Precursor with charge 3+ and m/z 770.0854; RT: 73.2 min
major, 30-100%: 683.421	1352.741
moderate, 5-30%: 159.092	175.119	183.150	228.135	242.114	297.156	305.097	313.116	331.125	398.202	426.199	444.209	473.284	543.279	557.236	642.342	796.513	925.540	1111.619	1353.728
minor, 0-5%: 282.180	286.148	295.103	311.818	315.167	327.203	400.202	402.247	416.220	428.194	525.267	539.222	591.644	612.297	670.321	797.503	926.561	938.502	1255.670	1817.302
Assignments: y1 +R (175.119), y3 +VQ (402.247), y4 +A (473.284), y6 +PI (683.421), y7 +L (796.513), y8 +E (925.540), y9 +W (1111.619), y11 +GS (1255.670), y12 +P (1352.741), b3 +ESN (331.125), b4 +I (444.209), b5 +V (543.279), b6 +V (642.342), y2-NH3 (286.148), b3-H2O (313.116), b4-H2O (426.199), b5-H2O (525.267), b9-H2O (938.502), internal NI (228.135), internal PGS (242.114), internal PIA (282.180), internal SNI-H2O (297.156), internal SNI (315.167), internal NIV (327.203), internal PGSW (428.194), internal PGSWE (557.236), internal PGSWEL (670.321), imm W (159.092)
Interpretation: ESNIVVQSVPGSWELPIAVQR (near certain, 99%)
Modified residues: none
Chemical formula: C103H166N28O32
Theoretical neutral mass: 2307.2223 Da
Share of listed intensity explained: 83%
Cleavages seen: 13 of 20
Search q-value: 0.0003
Protein's organism: Sordaria macrospora
Measured neutral mass: 2307.234 Da
Order not fixed by the main ion series: E1-N3, Q7-V9, G11-S12, P16-I17, V19-Q20

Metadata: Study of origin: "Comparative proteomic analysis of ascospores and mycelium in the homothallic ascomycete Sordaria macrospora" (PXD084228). organism=Sordaria macrospora. Experimental condition: genotype: wild type; medium: SWG medium. For digestion, trypsin was used. Data were collected with HCD fragmentation on Q Exactive HF.